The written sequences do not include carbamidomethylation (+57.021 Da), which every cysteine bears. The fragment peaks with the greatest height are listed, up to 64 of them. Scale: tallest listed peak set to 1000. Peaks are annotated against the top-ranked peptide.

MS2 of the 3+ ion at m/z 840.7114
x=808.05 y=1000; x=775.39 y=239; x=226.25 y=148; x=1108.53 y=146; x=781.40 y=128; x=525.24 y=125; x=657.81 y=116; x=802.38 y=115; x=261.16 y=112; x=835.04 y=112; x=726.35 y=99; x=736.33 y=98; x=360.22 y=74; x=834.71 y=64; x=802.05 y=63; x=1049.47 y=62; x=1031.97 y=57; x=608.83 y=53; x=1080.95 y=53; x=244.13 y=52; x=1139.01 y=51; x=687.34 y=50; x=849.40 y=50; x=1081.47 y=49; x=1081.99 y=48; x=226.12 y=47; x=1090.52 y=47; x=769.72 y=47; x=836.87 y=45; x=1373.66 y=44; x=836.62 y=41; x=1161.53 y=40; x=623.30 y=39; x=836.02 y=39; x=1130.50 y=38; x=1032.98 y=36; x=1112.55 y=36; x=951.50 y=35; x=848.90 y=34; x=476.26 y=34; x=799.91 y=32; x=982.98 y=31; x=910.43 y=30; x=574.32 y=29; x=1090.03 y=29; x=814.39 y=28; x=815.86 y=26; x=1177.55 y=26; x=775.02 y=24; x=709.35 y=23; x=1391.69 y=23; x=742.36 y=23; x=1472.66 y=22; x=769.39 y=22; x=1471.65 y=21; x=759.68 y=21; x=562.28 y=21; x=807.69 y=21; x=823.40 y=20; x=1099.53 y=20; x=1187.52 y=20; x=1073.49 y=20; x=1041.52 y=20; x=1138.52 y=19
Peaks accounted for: 226.12 b2-H2O+, 244.13 b2+, 261.16 y2+, 360.22 y3+, 476.26 b8-H3PO4++, 525.24 b8++, 562.28 y5+, 574.32 b10-H3PO4++, 623.30 b10++, 657.81 b11-H3PO4++, 687.34 y13-H3PO4++, 709.35 y6+, 726.35 b6-H3PO4+, 736.33 y13++, 799.91 y15-H3PO4++, 808.05 p-H3PO4+++, 823.40 y7+, 834.71 p-H2O+++, 835.04 p-NH3+++, 848.90 y15++, 849.40 y15++ iso1, 910.43 y8+, 951.50 b8-H3PO4+, 1031.97 b18-H3PO4++, 1049.47 b8+, 1080.95 b18++, 1090.52 y10-H2O+, 1108.53 y10+, 1130.50 b19++, 1138.52 b20-H3PO4++, 1139.01 y19++, 1177.55 y11-H3PO4+, 1187.52 b20++, 1373.66 y13-H3PO4+, 1471.65 y13+, 1472.66 y13+ iso1
Match: KDEQRS[Phospho]PKPVS[Phospho]PTSNFSDVNK (0.99)
PTMs: phosphorylation on S6 and phosphorylation on S11; Formula: C100H164N30O42P2; Precursor error: +1.2 ppm; Backbone bonds with an ion: 12 of 20; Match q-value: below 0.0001; Observed mass: 2519.112 Da; Order not shown by the fragments: K1-D2, E3-S6, P7-K8, P9-V10, P12-T13, S17-D18

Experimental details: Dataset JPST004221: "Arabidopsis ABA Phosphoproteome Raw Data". Sampled organism(s): Arabidopsis thaliana. The sample: strain: Col-0; genotype: wild type; material: shoot; treatment: abscisic acid (ABA); dose: 50 µM; time: 90 min; extract: phosphopeptide enrichment (HAMMOC). Enzymatic digestion was performed using trypsin. Precursors were fragmented using HCD; instrument: Q Exactive.